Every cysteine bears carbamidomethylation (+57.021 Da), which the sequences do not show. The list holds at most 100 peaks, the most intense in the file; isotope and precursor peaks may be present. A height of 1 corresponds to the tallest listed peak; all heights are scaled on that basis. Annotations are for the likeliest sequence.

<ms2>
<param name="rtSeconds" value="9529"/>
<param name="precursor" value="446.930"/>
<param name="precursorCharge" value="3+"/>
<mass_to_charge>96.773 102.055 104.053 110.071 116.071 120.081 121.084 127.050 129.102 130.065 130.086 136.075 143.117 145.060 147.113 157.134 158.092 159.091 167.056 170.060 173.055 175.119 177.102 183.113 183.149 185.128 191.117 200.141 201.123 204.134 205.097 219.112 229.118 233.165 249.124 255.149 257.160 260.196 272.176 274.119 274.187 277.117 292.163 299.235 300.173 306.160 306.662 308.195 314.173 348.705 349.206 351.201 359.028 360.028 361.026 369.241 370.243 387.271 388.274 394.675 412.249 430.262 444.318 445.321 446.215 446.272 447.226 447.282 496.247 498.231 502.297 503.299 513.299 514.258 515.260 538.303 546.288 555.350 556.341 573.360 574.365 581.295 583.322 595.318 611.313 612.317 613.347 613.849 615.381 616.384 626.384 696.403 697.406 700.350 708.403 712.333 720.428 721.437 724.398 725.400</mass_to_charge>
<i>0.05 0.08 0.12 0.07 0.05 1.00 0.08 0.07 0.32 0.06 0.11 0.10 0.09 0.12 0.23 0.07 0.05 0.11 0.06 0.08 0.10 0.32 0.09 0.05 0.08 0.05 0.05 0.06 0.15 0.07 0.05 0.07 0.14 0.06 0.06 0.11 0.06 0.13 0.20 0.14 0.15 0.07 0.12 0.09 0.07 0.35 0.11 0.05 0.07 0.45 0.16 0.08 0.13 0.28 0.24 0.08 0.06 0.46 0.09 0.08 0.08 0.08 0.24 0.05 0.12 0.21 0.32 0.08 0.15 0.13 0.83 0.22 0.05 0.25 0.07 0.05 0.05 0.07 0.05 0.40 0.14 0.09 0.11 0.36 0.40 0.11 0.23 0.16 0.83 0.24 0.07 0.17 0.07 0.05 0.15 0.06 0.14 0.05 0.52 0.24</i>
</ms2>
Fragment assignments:
175.119: y1 +R
274.187: y2 +V
387.271: y3 +L
502.297: y4 +D
615.381: y5 +L
308.195: y5++
613.347: y10++
229.118: b2 +ID
514.258: b4 +RE
611.313: b5 +P
306.160: b5++
724.398: b6 +I
158.092: y1-NH3
257.160: y2-NH3
496.247: b4-H2O
249.124: b4-NH3++
201.123: a2
583.322: a5
696.403: a6
498.231: int(DREP)
102.055: immonium E
306.662: b5++ 13C
388.274: y3 13C
503.299: y4 13C
515.260: b4 13C
612.317: b5 13C
613.849: y10++ 13C
616.384: y5 13C
697.406: a6 13C
725.400: b6 13C
Peptide candidates:
#1 IDREPILDLVR (firm)
PTMs: none
Intensity explained: 43%
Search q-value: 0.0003
Precursor neutral mass: 1337.768 Da
Order taken from the database: R3-E4

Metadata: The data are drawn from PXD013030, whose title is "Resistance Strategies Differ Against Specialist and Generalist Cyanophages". The sample: organism: Synechococcus; treatment: cyanophage infection. Digestion was done with trypsin. Data were collected with HCD fragmentation on Q Exactive.